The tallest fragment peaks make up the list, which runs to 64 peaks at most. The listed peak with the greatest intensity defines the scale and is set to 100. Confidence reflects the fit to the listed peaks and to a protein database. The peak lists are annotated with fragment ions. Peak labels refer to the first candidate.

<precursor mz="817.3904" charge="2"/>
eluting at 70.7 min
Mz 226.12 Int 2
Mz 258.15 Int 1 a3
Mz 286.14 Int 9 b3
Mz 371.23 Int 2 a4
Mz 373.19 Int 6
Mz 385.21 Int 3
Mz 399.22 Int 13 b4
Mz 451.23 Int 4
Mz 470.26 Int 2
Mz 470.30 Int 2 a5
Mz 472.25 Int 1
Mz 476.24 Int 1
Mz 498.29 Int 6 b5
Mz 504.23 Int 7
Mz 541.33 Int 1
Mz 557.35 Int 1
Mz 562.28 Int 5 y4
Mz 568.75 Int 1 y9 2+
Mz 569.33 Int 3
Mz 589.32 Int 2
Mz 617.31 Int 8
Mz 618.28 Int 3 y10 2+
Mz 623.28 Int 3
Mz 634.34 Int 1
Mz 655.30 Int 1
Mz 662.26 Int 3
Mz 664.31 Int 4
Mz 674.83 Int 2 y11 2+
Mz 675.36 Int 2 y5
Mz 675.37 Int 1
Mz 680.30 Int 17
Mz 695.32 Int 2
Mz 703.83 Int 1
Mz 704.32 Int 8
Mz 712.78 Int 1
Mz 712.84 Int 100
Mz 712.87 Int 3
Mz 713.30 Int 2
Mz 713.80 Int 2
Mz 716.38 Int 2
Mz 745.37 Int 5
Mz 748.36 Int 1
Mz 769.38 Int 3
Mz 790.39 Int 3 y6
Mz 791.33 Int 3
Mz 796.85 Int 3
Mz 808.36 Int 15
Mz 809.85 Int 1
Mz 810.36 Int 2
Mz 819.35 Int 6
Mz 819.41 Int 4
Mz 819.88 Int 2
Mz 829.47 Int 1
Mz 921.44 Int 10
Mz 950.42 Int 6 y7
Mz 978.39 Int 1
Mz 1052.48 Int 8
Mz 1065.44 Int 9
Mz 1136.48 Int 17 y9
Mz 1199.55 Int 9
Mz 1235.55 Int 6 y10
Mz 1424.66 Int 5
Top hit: DGLLVGEC[Carbamidomethyl]DLNLC[Carbamidomethyl]R
P(correct): 99%
Mods: carbamidomethylation on C8 and carbamidomethylation on C13
Precursor mass error: +3.8 ppm
Explained intensity: 22%
Bond coverage: 7 of 13
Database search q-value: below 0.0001
Observed mass: 1632.766 Da
Stretches of unproven order: D1-L3, G6-E7, N11-R14

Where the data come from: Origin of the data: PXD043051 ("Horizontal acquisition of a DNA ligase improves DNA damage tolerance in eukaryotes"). The sample analysed here came from Adineta vaga. Recorded for this sample: material: whole animal soluble protein extract. Protease used: trypsin. Instrument used: timsTOF Pro.